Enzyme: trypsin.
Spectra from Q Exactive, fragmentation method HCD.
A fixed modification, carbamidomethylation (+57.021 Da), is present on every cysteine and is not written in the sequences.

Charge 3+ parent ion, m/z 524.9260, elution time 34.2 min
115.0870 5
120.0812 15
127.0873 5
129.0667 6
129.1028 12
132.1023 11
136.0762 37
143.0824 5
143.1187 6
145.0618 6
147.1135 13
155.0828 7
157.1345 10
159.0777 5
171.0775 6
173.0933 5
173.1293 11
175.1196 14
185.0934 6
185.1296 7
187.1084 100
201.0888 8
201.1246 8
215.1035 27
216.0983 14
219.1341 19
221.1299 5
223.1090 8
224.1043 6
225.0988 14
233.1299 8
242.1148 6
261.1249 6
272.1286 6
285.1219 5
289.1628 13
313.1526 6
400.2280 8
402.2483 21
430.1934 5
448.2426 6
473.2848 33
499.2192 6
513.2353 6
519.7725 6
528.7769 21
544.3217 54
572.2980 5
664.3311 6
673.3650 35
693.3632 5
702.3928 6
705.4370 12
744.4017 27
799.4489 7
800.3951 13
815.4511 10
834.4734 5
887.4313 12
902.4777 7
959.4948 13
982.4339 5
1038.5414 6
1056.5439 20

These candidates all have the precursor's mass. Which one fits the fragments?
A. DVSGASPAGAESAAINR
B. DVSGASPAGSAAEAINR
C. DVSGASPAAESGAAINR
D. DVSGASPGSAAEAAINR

Answer D: DVSGASPGSAAEAAINR. Matching the b and y ions to the spectrum gives 11 for A, 12 for B, 11 for C and 14 for D.

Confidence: secure, 99%
Interpreted peaks: 115.0870 internal AA-28, 127.0873 internal PG-28, 129.0667 internal GA, 143.0824 internal AA, 145.0618 internal SG, 155.0828 internal PG, 157.1345 internal AI-28, 159.0777 internal AS, 173.0933 internal AE-28, 175.1196 y1, 185.0934 internal SP, 185.1296 internal AI, 187.1084 a2, 201.0888 internal AE, 215.1035 b2, 216.0983 internal SGA, 224.1043 internal SPG-18, 242.1148 internal SPG, 289.1628 y2, 313.1526 internal GASP, 402.2483 y3, 430.1934 b5, 473.2848 y4, 499.2192 b6-18, 513.2353 internal PGSAAE, 519.7725 y11-18(2+), 528.7769 y11(2+), 544.3217 y5, 572.2980 y12(2+), 673.3650 y6, 744.4017 y7, 902.4777 y9, 959.4948 y10, 1038.5414 y11-18, 1056.5439 y11